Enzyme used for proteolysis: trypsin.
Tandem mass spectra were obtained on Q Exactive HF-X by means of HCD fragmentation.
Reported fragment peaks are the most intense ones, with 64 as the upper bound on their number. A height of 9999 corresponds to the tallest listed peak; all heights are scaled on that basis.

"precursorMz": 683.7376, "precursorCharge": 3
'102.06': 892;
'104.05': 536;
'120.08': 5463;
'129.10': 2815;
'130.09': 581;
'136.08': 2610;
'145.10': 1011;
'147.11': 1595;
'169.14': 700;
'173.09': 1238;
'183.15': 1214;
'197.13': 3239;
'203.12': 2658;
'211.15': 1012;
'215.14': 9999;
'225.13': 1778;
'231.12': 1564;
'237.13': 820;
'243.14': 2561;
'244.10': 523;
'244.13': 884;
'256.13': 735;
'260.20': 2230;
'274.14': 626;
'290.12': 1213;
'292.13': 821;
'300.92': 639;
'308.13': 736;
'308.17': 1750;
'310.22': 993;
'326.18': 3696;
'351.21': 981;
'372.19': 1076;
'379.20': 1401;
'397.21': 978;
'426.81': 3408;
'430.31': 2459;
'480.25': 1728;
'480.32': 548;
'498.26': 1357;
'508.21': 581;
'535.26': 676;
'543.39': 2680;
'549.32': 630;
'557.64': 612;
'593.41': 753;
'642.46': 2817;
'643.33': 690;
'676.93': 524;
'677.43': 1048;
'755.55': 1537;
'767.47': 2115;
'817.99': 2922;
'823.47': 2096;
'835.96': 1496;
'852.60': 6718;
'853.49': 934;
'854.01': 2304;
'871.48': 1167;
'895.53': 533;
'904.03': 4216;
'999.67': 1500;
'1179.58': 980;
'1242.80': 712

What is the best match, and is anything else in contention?
ELTATYQDKFPLVIGILK
Match confidence: very strong, 99%

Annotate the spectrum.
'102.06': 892 a1;
'104.05': 536 unassigned;
'120.08': 5463 F immonium;
'129.10': 2815 y1-H2O;
'130.09': 581 y1-NH3;
'136.08': 2610 Y immonium;
'145.10': 1011 internal TA-CO;
'147.11': 1595 y1;
'169.14': 700 unassigned;
'173.09': 1238 internal TA;
'183.15': 1214 internal PL-CO;
'197.13': 3239 unassigned;
'203.12': 2658 unassigned;
'211.15': 1012 internal PL;
'215.14': 9999 a2;
'225.13': 1778 b2-H2O;
'231.12': 1564 unassigned;
'237.13': 820 unassigned;
'243.14': 2561 b2;
'244.10': 523 internal QD;
'244.13': 884 internal DK;
'256.13': 735 internal TAT-H2O;
'260.20': 2230 y2;
'274.14': 626 internal TAT;
'290.12': 1213 unassigned;
'292.13': 821 internal YQ;
'300.92': 639 unassigned;
'308.13': 736 unassigned;
'308.17': 1750 unassigned;
'310.22': 993 internal PLV;
'326.18': 3696 b3-H2O;
'351.21': 981 unassigned;
'372.19': 1076 internal QDK;
'379.20': 1401 unassigned;
'397.21': 978 b4-H2O;
'426.81': 3408 y8++;
'430.31': 2459 y4;
'480.25': 1728 unassigned;
'480.32': 548 internal PLVIG;
'498.26': 1357 b5-H2O;
'508.21': 581 internal TYQD;
'535.26': 676 internal YQDK;
'543.39': 2680 y5;
'549.32': 630 unassigned;
'557.64': 612 unassigned;
'593.41': 753 internal PLVIGI;
'642.46': 2817 y6;
'643.33': 690 unassigned;
'676.93': 524 y12-H2O++;
'677.43': 1048 y12-NH3++;
'755.55': 1537 y7;
'767.47': 2115 y13++;
'817.99': 2922 y14++;
'823.47': 2096 unassigned;
'835.96': 1496 unassigned;
'852.60': 6718 y8;
'853.49': 934 unassigned;
'854.01': 2304 unassigned;
'871.48': 1167 unassigned;
'895.53': 533 y16-NH3++;
'904.03': 4216 y16++;
'999.67': 1500 y9;
'1179.58': 980 b10-H2O;
'1242.80': 712 y11